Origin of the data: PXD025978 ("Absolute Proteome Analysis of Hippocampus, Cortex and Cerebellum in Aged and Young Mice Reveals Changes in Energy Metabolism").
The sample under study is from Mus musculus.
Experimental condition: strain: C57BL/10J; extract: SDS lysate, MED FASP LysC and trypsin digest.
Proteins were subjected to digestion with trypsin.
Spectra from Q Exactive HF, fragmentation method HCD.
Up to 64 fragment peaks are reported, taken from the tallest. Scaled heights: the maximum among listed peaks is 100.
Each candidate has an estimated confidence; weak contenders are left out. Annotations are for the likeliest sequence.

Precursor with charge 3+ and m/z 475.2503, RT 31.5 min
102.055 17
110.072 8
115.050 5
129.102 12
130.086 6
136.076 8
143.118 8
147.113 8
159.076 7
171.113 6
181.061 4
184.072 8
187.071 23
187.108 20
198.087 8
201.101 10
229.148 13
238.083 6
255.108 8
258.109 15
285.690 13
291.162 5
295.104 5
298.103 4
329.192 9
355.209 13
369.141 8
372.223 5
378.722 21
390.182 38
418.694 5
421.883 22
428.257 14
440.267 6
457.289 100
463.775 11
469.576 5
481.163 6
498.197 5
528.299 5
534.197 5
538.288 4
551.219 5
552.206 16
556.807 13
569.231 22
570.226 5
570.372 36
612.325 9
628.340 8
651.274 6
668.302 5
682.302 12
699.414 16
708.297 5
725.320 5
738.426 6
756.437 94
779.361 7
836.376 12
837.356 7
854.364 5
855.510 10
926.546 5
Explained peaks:
147.113 → y1 +K
457.289 → y4 +PRG
229.148 → y4 2+
570.372 → y5 +L
285.690 → y5 2+
699.414 → y6 +E
756.437 → y7 +G
378.722 → y7 2+
855.510 → y8 +V
428.257 → y8 2+
926.546 → y9 +A
463.775 → y9 2+
528.299 → y10 2+ +E
556.807 → y11 2+ +G
115.050 → b2 +GG
184.072 → b3 +S(-h2o)
498.197 → b6 +QGE
569.231 → b7 +A
668.302 → b8 +V
725.320 → b9 +G
854.364 → b10 +E
129.102 → y1-H2O
130.086 → y1-NH3
187.108 → y2-NH3
738.426 → y7-H2O
612.325 → y12-NH3 2+
295.104 → b4-NH3
481.163 → b6-NH3
551.219 → b7-H2O
552.206 → b7-NH3
651.274 → b8-NH3
708.297 → b9-NH3
469.576 → precursor-NH3 3+
143.118 → internal AV-CO
159.076 → internal GE-CO
171.113 → internal AV
187.071 → internal GE
198.087 → internal S(-h2o)Q
255.108 → internal GS(-h2o)Q
258.109 → internal GEA
102.055 → immonium E
Sequences that fit:
1) GGS(-h2o)QGEAVGELPRGK | 0.85
2) something unlisted | 0.15
Mods: dehydration on S3
Monoisotopic mass: 1422.7215 Da
Error: +5.3 ppm
Explained intensity: 74%
Bond coverage: 11 of 14
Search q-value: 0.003
Protein match: 2',3'-cyclic-nucleotide 3'-phosphodiesterase (Cnp, P16330)
Position in protein: 356-370